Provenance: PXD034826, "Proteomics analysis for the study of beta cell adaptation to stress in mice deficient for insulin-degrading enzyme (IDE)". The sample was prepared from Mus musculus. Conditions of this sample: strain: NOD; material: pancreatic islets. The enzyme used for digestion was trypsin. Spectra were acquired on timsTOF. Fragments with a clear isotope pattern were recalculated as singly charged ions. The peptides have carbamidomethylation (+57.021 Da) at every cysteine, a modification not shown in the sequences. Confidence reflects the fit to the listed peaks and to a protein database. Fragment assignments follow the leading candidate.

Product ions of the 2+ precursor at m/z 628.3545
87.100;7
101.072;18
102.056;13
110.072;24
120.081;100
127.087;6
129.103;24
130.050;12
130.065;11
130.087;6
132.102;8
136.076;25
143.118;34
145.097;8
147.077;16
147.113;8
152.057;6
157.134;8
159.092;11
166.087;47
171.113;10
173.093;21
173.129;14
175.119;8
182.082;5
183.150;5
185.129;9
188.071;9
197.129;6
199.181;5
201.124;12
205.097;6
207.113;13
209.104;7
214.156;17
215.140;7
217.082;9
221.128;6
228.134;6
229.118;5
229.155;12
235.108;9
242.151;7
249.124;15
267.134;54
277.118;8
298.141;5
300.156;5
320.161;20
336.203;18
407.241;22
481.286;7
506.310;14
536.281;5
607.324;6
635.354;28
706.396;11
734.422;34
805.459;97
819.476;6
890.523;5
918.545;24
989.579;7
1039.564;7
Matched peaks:
- 166.087: y1 +F
- 267.134: y2 +T
- 336.203: b3 +VVH
- 407.241: b4 +A
- 506.310: b5 +V
- 635.354: b6 +E
- 734.422: b7 +V
- 805.459: b8 +A
- 918.545: b9 +L
- 989.579: b10 +A
- 249.124: y2-H2O
- 320.161: y3-H2O
- 1039.564: y10-H2O
- 143.118: AV-CO internal
- 145.097: AT-CO internal
- 157.134: AL-CO internal
- 171.113: AV internal
- 173.093: AT internal
- 185.129: AL internal
- 201.124: VE-CO internal
- 209.104: HA internal
- 229.118: VE internal
- 300.156: AVE internal
- 102.056: imm(E)
- 110.072: imm(H)
- 120.081: imm(F)
Hits:
#1 VVHAVEVALATF (99%)
Modifications: none; Backbone bonds with an ion: 9 of 11; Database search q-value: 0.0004; Protein: Alpha-2-HS-glycoprotein (AHSG, P12763); Location: 160-171; Protein's organism: Bos taurus; Measured neutral mass: 1254.694 Da; Residues whose order the peaks leave open: V1-H3